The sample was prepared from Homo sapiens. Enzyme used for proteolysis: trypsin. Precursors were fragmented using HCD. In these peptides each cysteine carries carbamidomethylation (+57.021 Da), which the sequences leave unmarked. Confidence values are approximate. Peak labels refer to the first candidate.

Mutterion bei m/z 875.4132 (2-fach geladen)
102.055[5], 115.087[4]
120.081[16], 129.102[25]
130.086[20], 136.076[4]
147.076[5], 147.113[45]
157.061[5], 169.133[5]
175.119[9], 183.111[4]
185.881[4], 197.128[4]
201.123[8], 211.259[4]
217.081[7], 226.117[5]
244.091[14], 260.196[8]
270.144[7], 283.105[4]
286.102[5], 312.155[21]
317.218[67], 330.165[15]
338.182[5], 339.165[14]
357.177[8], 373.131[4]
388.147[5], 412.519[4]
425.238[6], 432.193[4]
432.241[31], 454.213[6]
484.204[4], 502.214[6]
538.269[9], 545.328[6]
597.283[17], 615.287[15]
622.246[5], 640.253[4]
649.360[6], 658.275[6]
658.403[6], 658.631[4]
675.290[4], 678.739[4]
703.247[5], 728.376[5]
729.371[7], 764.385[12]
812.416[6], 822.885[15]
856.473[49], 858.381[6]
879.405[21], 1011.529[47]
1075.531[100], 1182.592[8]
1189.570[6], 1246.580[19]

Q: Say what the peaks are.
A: 102.055 E immonium, 129.102 y1-18, 130.086 y1-17, 147.113 y1, 183.111 b2-18, 201.123 b2, 260.196 y2, 270.144 b3-18, 312.155 internal PVD, 357.177 b4-18, 388.147 internal SEGN, 538.269 y9^2, 615.287 y11-17^2, 649.360 y5, 658.275 b7-17, 675.290 b7, 764.385 y6, 879.405 y7, 1011.529 y9-64, 1075.531 y9, 1182.592 y11-64, 1189.570 y10, 1246.580 y11

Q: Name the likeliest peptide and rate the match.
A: LSSSEGNPVDDM[+15.9949]ELIK (prob. 99%)

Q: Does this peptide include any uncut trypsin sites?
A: None present.